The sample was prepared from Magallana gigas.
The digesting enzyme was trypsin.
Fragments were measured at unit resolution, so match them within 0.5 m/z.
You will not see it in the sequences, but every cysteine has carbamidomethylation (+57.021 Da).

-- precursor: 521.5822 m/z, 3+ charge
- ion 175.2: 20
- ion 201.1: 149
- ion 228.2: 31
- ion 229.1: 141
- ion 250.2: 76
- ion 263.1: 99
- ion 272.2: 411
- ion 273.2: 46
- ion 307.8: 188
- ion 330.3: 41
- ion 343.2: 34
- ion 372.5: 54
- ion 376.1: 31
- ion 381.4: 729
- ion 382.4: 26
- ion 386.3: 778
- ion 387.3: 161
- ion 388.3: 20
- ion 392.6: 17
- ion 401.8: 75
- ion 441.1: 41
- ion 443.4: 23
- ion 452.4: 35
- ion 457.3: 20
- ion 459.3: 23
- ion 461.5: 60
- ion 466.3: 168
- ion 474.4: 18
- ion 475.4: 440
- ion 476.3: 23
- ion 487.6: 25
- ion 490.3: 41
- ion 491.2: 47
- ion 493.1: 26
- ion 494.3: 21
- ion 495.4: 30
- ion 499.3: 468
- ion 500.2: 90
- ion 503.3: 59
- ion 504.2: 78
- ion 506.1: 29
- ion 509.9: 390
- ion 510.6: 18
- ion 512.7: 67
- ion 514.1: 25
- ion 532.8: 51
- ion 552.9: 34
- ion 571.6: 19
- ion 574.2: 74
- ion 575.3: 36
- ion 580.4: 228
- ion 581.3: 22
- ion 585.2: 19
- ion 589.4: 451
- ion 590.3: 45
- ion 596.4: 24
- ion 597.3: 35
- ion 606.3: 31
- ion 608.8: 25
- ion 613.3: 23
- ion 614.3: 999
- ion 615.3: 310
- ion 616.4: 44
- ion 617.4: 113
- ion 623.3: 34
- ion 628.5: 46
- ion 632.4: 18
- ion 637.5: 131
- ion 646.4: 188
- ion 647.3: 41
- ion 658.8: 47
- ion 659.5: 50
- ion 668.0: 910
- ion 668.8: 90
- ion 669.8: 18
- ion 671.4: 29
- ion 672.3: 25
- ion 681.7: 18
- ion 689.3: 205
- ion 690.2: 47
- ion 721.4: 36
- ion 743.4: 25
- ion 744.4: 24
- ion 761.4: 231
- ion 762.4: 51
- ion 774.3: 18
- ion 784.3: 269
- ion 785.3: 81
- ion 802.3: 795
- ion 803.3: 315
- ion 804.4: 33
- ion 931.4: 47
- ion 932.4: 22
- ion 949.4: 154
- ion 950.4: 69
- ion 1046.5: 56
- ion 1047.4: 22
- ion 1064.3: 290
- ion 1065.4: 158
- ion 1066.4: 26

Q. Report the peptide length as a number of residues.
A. A total of 13 residues.

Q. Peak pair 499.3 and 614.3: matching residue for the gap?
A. Delta = 115.0; match: aspartate (D) (residue mass 115.0).

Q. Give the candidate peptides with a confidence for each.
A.
1. DLTEDDLFDLNPR	very high, 99%

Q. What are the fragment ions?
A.
ion	m/z
y5	614.3
y11++	668.0
b7	802.3
y3	386.3
y6++	381.4
y4	499.3
b10++	589.4
b8++	475.4
y2	272.2
b7 iso1	803.3
y5 iso1	615.3
b9	1064.3
b7-H2O	784.3
y6	761.4
b10-H2O++	580.4
b6	689.3
y5++	307.8
b11++	646.4
b8-H2O++	466.3
y3 iso1	387.3
b9 iso1	1065.4
b8	949.4
a2	201.1
b2	229.1
b11-H2O++	637.5
y10++	617.4
y4 iso1	500.2
b7-H2O iso1	785.3
b5	574.2
b8 iso1	950.4
b9-H2O	1046.5
y6 iso1	762.4
b6 iso1	690.2
b8-H2O	931.4
b3	330.3
b5 iso1	575.3
y5-NH3	597.3
y9++	552.9
y8++	495.4
b4	459.3
b8-H2O iso1	932.4
b9-H2O iso1	1047.4